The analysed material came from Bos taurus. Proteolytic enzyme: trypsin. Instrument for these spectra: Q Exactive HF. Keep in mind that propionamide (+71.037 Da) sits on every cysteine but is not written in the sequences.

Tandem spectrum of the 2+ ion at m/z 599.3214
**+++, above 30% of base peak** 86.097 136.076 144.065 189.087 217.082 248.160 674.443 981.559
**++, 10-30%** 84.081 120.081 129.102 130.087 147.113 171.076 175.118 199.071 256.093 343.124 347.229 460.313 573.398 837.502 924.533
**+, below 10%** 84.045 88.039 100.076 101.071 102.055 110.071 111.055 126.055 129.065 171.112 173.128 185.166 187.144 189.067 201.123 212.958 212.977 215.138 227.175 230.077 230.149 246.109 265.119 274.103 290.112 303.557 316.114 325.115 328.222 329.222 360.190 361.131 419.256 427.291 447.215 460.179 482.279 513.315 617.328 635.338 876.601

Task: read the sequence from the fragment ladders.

The precursor has m/z 599.3214 and charge 2+, which gives a neutral mass of 1196.628 Da.

Series: y; read from: C-terminus; start: water plus a proton (19.018):
y1 147.113: +128.095 = K
y2 248.160: +101.047 = T
y3 347.229: +99.069 = V
y4 460.313: +113.084 = L/I
y5 573.398: +113.085 = L/I
y6 674.443: +101.045 = T
y7 837.502: +163.059 = Y
y8 924.533: +87.031 = S
y9 981.559: +57.026 = G
Delta mass, final y ion to intact peptide (MH+): 216.08 = tentatively D + T, or E + S, order unknown

b ladder as read from the N-terminus, with a proton (1.007) as the base:
b2 217.082: +216.075 = tentatively D + T, or E + S, order unknown
b3 274.103: +57.021 = G
b4 361.131: +87.028 = S

From these steps alone: <gap 216.075>GSYTLLVTK. I and L are not distinguished.

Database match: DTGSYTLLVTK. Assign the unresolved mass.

216.075 Da is DT, whose residues add up to 216.075.
Calculated mass 1196.629 Da; observed 1196.628 Da.

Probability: 99%
Fragment ions:
147.113	y1
248.160	y2
347.229	y3
460.313	y4
573.398	y5
674.443	y6
837.502	y7
419.256	y7^2
924.533	y8
981.559	y9
217.082	b2
274.103	b3
361.131	b4
129.102	y1-H2O
130.087	y1-NH3
230.149	y2-H2O
329.222	y3-H2O
482.279	y9-H2O^2
199.071	b2-H2O
256.093	b3-H2O
343.124	b4-H2O
88.039	a1
189.087	a2
246.109	a3
173.128	int(VT-CO)
187.144	int(TL-CO)
201.123	int(VT)
215.138	int(TL)
227.175	int(LL)
265.119	int(YT)
328.222	int(TLL)
427.291	int(TLLV)
84.081	imm K-NH3
86.097	imm L/I
136.076	imm Y